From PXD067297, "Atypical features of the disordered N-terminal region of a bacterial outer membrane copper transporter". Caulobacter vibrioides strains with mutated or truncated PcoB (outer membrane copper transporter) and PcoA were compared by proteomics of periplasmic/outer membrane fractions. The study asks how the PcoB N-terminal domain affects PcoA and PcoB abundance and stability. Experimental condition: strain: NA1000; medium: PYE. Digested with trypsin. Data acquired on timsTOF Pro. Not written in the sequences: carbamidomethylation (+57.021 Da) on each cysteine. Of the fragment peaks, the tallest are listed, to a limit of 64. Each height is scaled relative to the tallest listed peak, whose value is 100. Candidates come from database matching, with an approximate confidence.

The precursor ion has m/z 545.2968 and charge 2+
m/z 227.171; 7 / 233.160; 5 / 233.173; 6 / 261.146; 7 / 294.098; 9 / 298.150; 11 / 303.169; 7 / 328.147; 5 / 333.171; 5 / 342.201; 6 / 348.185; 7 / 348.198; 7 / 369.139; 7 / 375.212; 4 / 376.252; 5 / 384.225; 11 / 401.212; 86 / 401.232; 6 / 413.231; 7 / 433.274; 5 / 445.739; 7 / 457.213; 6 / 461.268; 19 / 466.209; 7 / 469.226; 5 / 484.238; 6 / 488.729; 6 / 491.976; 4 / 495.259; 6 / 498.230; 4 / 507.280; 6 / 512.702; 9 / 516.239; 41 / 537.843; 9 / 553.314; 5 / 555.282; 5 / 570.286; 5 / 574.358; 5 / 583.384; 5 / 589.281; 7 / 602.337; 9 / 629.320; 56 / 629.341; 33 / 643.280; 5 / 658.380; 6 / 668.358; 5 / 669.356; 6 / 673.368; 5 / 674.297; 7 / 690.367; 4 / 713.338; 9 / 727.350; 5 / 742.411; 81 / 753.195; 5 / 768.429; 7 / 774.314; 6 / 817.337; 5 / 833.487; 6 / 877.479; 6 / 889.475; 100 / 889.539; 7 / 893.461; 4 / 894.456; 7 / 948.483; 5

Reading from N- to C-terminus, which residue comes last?
Arginine (R)

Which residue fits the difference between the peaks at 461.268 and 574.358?
Delta = 113.090; match: leucine or isoleucine (L/I) (residue mass 113.084).

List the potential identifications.
SLFLIDPER
Confidence in the match: 99%

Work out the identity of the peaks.
342.201 internal LID; 348.198 b3; 401.212 y3; 461.268 b4; 498.230 y4-H2O; 516.239 y4; 574.358 b5; 629.320 y5; 742.411 y6; 768.429 b7-H2O; 889.475 y7